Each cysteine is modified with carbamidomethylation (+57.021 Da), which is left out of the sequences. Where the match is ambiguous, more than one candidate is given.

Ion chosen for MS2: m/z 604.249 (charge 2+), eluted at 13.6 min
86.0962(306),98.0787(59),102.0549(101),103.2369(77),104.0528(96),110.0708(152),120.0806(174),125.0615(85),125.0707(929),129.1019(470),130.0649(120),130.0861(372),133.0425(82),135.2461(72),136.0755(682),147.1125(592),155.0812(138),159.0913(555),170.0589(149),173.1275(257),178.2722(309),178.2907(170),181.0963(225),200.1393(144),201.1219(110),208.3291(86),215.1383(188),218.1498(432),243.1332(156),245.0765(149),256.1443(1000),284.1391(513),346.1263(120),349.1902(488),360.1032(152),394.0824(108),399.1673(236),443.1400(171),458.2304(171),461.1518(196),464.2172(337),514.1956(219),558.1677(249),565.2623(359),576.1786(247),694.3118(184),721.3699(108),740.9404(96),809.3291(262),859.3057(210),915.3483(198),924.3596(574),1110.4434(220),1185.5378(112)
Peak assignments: 147.11 y1; 218.15 y2; 349.19 y3; 464.22 y4; 565.26 y5; 694.31 y6; 809.33 y7; 924.36 y8; 1110.44 y9; 284.14 b2; 399.17 b3; 514.20 b4; 859.31 b7; 129.10 y1-H2O; 130.09 y1-NH3; 200.14 y2-H2O; 201.12 y2-NH3; 256.14 a2; 245.08 internal DE; 346.13 internal DET; 360.10 internal DDE; 461.15 internal DDET; 102.05 E immonium; 104.05 M immonium; 159.09 W immonium
Matches:
1. PWDDETDMAK	very high
PTMs: none | Elemental formula: C51H74N12O20S | Monoisotopic mass: 1206.4863 Da | From protein: Elongation factor 1-beta (EEF1B2, P24534)

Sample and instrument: Taxonomy: Homo sapiens. The sample: material: conditioned medium; strain: leader subpopulation. Digestion was done with trypsin. Fragmentation by HCD; spectra measured on Thermo Orbitrap Fusion Lumos Tribrid.